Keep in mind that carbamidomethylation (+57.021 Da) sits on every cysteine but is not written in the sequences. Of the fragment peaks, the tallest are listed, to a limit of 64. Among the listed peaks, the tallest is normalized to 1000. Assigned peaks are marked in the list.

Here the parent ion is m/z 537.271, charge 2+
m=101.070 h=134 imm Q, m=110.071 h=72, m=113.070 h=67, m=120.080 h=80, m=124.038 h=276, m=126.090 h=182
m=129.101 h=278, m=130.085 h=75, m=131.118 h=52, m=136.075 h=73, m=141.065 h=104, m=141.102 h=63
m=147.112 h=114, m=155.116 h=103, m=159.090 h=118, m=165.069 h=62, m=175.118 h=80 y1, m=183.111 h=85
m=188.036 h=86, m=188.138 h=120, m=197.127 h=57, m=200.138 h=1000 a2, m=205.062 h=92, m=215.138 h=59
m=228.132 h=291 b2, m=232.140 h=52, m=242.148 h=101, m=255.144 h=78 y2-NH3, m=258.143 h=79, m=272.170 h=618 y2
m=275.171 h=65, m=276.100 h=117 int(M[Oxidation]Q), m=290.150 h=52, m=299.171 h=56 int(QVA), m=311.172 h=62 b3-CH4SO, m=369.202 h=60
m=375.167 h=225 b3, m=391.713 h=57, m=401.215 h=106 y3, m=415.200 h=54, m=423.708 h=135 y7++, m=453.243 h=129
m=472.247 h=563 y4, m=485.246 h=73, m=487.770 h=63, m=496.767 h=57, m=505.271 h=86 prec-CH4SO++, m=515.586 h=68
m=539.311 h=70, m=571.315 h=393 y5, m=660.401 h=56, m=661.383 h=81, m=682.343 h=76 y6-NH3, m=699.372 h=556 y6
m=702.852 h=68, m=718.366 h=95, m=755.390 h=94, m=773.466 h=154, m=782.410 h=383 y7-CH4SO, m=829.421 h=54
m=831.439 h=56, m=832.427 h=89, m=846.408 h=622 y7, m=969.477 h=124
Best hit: NIM[Oxidation]QVAEPR
Confidence: almost certain
Bonds covered: 7 of 8
Source protein: Short-chain dehydrogenase/reductase family 9C member 7 (SDR9C7, Q8NEX9)
Precursor neutral mass: 1072.527 Da
Residues whose order the peaks leave open: N1-I2

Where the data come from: Biological source: Homo sapiens. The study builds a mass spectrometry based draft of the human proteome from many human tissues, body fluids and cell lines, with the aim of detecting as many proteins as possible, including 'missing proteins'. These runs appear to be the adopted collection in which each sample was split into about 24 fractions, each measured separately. Cleaved with trypsin. Dissociation method: HCD.